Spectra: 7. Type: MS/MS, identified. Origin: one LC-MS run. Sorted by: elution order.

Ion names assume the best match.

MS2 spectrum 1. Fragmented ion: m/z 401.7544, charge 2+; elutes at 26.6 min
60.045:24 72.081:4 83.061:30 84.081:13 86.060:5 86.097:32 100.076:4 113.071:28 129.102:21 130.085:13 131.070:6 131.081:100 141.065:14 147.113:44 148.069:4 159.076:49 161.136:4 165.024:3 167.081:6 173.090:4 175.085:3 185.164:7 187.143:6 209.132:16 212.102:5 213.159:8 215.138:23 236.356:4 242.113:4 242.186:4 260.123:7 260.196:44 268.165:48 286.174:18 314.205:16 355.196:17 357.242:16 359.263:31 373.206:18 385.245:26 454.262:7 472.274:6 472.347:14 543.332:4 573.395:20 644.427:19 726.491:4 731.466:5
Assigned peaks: y1 = 147.113; y2 = 260.196; y3 = 359.263; y4 = 472.347; y5 = 573.395; y6 = 644.427; y7 = 731.466; b2 = 159.076; y1-H2O = 129.102; y1-NH3 = 130.085; y2-H2O = 242.186; y6-NH3^2 = 314.205; b2-H2O = 141.065; b3-H2O = 212.102; a2 = 131.081; int. AT = 173.090; int. LV-CO = 185.164; int. TL-CO = 187.143; int. LV = 213.159; int. TL = 215.138; int. SAT-H2O = 242.113; int. SAT = 260.123; int. ATL-H2O = 268.165; int. ATL = 286.174; int. SATL = 373.206; int. ATLV = 385.245; imm(S) = 60.045; imm(V) = 72.081; imm(K-NH3) = 84.081; imm(L/I) = 86.097
Candidate sequences:
1. ASATLVIK: 0.99
Modifications: none
Elemental formula: C36H67N9O11
Taxon: Felis catus

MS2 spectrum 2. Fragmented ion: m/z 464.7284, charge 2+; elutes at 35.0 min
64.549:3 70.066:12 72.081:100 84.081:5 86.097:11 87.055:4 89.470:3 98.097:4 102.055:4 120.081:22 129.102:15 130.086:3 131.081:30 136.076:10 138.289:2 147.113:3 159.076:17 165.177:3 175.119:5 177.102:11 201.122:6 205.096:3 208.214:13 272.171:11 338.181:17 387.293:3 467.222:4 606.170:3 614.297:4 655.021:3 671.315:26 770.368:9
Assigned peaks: y1 = 175.119; y2 = 338.181; y3 = 467.222; y4 = 614.297; y5 = 671.315; y6 = 770.368; b2 = 159.076; a2 = 131.081; int. GF-CO = 177.102; int. GF = 205.096; imm(V) = 72.081; imm(E) = 102.055; imm(F) = 120.081; imm(Y) = 136.076
Candidate sequences:
1. SAVGFEYR: 0.99
Modifications: none
Elemental formula: C42H61N11O13
Taxon: Felis catus

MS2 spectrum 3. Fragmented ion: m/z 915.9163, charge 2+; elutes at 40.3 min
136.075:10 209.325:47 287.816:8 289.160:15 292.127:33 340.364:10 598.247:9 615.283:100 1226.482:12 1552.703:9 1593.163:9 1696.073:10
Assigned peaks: y2 = 289.160; y5 = 615.283; y10 = 1226.482; b2 = 292.127; y5-NH3 = 598.247; imm(Y) = 136.075
Candidate sequences:
1. YQLSIHETEDPNDNR: 0.90
Modifications: none
Elemental formula: C76H115N23O30
Taxon: Felis catus

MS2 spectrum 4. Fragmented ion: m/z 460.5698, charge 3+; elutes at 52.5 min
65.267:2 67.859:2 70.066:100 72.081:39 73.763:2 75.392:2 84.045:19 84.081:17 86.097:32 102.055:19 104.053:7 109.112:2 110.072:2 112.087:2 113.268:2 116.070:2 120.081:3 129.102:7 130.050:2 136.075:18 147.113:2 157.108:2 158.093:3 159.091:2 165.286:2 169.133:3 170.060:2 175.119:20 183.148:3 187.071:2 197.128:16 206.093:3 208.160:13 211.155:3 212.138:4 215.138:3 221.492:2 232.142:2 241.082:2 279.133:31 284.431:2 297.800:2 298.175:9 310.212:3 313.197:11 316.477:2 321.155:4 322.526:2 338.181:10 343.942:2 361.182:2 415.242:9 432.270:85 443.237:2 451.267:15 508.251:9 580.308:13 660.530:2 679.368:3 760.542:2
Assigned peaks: y1 = 175.119; y2 = 338.181; y3 = 451.267; y4 = 580.308; y5 = 679.368; b2^2 = 158.093; b3 = 443.237; y1-H2O = 157.108; y2-NH3 = 321.155; a3 = 415.242; imm(V) = 72.081; imm(E-H2O) = 84.045; imm(K-NH3) = 84.081; imm(L/I) = 86.097; imm(E) = 102.055; imm(R-NH3) = 112.087; imm(Y) = 136.075; imm(W) = 159.091
Candidate sequences:
1. KWQEEVELYR: 0.99
Modifications: none
Elemental formula: C63H94N16O19
Taxon: Felis catus

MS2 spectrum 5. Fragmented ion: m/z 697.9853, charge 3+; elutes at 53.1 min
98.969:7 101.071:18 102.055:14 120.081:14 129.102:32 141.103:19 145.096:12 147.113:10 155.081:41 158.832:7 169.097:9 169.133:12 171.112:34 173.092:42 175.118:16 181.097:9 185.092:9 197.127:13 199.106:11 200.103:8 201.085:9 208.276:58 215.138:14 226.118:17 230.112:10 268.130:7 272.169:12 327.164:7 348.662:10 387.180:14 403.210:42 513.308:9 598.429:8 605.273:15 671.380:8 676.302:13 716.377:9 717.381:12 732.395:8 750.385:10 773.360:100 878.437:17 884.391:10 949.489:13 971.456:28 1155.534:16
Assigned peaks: y1 = 175.118; y2 = 272.169; y3 = 403.210; y5 = 605.273; y6 = 676.302; y7 = 773.360; y7^2 = 387.180; y9 = 971.456; y11 = 1155.534; b2 = 173.092; b2-H2O = 155.081; b3-H2O = 226.118; a2 = 145.096; int. PA-CO = 141.103; int. PA = 169.097; int. TP-CO = 171.112; int. TP-H2O = 181.097; int. PS = 185.092; int. TP = 199.106; int. AE = 201.085; int. TQ = 230.112; int. QTP = 327.164; imm(Q) = 101.071; imm(E) = 102.055; imm(F) = 120.081
Candidate sequences:
1. ATAEFSTQTPSPTPASDMPR: 0.90
Modifications: none
Elemental formula: C88H138N24O33S
Taxon: Felis catus

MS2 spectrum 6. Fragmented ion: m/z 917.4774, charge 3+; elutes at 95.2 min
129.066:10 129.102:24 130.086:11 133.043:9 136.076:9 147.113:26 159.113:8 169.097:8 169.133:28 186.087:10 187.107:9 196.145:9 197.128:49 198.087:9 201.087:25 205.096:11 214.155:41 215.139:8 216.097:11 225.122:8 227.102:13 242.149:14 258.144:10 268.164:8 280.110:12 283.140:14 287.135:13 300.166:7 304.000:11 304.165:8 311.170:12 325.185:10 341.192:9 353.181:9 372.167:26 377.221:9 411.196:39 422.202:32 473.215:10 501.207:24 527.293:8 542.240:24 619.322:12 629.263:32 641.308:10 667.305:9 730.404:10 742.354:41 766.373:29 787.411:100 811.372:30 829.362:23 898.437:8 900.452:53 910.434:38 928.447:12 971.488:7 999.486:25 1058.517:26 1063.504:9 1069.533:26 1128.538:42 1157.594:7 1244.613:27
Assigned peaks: y1 = 147.113; y3 = 341.192; y5 = 527.293; y8 = 900.452; y9 = 971.488; y10 = 1058.517; y11 = 1157.594; y12 = 1244.613; b2 = 205.096; b3 = 304.165; b11 = 1069.533; y1-H2O = 129.102; y1-NH3 = 130.086
Candidate sequences:
1. FGVPTGPEGQVPVAGLSVSAPEFSVGHK: 0.90
Modifications: none
Elemental formula: C125H192N32O38
Taxon: Felis catus

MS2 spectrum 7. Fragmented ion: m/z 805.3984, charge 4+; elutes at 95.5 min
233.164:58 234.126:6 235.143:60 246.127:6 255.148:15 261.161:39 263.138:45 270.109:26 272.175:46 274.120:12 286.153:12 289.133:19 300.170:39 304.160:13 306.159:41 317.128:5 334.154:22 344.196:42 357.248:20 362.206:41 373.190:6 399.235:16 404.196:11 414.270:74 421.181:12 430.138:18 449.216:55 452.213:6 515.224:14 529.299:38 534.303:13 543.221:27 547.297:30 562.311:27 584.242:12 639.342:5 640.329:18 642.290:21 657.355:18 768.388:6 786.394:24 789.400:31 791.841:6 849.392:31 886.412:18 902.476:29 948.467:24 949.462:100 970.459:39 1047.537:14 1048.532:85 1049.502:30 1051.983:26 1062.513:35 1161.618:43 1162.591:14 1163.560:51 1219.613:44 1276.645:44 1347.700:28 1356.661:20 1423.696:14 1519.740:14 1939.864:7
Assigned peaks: y2 = 304.160; y7 = 849.392; y8 = 948.467; y9 = 1049.502; y10 = 1162.591; y11 = 1219.613; y12 = 1356.661; y13 = 1519.740; y15^2 = 886.412; y17^2 = 970.459; y18^2 = 1051.983; b2 = 261.161; b3 = 362.206; y2-H2O = 286.153; b3-H2O = 344.196; a2 = 233.164; int. PGD = 270.109; int. C[Carbamidomethyl]LV = 373.190; int. PAHD = 421.181; int. PGDC[Carbamidomethyl] = 430.138; int. PGDC[Carbamidomethyl]L = 543.221; int. PAHDY = 584.242; int. PGDC[Carbamidomethyl]LV = 642.290
Candidate sequences:
1. IFTLPGDC[Carbamidomethyl]LVYPAHDYHGLTVSTVEEER: 0.90
Modifications: carbamidomethylation on C8
Elemental formula: C144H216N36O46S
Taxon: Felis catus

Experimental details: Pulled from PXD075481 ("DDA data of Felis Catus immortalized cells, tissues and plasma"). The material is from Felis catus. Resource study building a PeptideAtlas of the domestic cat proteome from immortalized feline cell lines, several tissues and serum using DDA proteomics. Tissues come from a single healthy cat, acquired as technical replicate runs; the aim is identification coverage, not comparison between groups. Protease: trypsin. The instrument was Q Exactive HF, and the fragmentation method was HCD.